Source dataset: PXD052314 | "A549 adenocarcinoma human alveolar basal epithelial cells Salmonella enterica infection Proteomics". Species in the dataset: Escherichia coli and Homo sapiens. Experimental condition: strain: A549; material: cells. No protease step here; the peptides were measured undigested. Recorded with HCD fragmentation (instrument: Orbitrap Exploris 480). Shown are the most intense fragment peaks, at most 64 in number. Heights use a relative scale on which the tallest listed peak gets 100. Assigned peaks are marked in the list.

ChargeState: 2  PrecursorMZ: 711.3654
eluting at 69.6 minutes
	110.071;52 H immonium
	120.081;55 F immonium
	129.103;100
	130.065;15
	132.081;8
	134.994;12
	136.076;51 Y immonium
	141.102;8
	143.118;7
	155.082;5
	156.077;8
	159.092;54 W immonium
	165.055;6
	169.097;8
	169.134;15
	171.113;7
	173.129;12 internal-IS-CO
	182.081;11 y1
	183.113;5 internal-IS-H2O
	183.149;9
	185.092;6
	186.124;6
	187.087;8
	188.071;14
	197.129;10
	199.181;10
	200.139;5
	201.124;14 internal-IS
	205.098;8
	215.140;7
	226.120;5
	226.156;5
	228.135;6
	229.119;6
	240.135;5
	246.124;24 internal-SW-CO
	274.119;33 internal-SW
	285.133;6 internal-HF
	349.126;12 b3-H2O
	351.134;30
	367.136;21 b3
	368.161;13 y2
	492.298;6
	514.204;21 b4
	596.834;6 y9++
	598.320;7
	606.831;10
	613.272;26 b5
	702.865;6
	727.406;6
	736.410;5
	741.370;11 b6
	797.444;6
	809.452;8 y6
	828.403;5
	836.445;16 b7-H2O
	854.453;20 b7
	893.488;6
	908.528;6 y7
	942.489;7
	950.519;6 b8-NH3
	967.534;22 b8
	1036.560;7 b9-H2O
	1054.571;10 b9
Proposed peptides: {"NDHFVKLISWY": 0.99}
Modifications: none
Calculated monoisotopic mass: 1420.7139 Da
Error: +1.6 ppm
Protein: Glyceraldehyde-3-phosphate dehydrogenase (GAPDH, P04406)
Residues: 304-314
Organism: Homo sapiens